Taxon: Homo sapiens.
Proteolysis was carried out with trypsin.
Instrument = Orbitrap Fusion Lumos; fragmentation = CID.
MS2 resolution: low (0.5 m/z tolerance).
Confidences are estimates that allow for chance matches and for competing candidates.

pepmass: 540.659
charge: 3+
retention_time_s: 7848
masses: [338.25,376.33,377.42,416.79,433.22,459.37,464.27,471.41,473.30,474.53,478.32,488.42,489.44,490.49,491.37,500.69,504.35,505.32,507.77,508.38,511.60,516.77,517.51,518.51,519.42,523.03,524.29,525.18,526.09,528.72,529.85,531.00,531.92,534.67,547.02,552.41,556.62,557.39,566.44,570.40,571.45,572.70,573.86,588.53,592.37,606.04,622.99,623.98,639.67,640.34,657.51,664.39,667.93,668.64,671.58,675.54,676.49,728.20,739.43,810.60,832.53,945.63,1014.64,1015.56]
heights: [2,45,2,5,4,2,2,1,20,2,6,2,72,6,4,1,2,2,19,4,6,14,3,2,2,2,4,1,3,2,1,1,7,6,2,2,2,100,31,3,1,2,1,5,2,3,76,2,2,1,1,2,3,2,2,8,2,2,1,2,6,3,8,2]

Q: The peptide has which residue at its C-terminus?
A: Lysine (K).

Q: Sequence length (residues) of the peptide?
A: It has 11 residues.

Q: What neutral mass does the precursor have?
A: Using (m/z − 1.00728) × 3, the mass is 1618.955 Da.

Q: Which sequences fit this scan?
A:
1. [+229.1629]-SSLEEGISVLK[+229.1629]: 99%

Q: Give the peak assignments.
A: 557.39: b9-H2O^2; 622.99: b10^2; 489.44: y2; 376.33: y1; 566.44: b9^2; 473.30: b7^2; 507.77: b8-H2O^2; 516.77: b8^2; 1014.64: b8-H2O; 675.54: y4; 832.53: b6; 490.49: y2 iso1; 416.79: b6^2; 588.53: y3; 517.51: b3; 945.63: b7; 377.42: y1 iso1; 676.49: y4 iso1; 1015.56: b8-H2O iso1

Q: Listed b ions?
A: b3, b6, b7, b8, b9 and b10.

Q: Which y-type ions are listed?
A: y1, y2, y3 and y4.

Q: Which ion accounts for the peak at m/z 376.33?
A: Ion: y1. m/z: 376.33. Corresponds to the last residue (K), charge 1+.